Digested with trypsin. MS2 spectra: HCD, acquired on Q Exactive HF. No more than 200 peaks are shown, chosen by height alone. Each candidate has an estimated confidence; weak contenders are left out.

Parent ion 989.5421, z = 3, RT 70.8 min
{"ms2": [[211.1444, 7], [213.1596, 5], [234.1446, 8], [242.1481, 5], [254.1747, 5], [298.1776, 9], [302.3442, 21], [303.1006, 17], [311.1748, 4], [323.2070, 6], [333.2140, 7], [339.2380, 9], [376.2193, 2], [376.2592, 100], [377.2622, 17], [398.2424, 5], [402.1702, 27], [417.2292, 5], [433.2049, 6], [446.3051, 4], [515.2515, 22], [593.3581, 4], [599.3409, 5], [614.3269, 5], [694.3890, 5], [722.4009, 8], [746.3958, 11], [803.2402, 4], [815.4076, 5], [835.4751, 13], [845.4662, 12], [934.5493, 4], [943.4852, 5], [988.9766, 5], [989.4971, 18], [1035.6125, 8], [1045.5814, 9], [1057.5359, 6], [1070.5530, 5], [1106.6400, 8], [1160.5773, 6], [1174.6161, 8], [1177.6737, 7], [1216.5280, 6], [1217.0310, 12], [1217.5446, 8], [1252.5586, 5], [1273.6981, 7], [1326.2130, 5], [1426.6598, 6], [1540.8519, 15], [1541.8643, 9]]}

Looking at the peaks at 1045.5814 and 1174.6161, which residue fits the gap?
The residue mass of glutamate (E) is 129.0426, which matches the gap of 129.0347.

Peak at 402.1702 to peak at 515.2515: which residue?
Difference 113.0813, in line with leucine or isoleucine (L/I) (residue mass 113.0841).

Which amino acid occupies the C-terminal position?
Residue: arginine (R).

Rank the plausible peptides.
(ac)-MEVIVNSTTAPLKPAVVESIVSLIEER (0.99)

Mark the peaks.
433.2049: y3, 746.3958: y6, 845.4662: y7, 1045.5814: y9, 1174.6161: y10, 1273.6981: y11, 722.4009: y13²⁺, 1540.8519: y14, 303.1006: b2, 402.1702: b3, 515.2515: b4, 614.3269: b5, 815.4076: b7, 339.2380: PLK internal, 1541.8643: y14 isotope

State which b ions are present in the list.
b2, b3, b4, b5 and b7.

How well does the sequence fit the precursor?
Referenced to the computed m/z of 989.5421, the error is 0.0 ppm.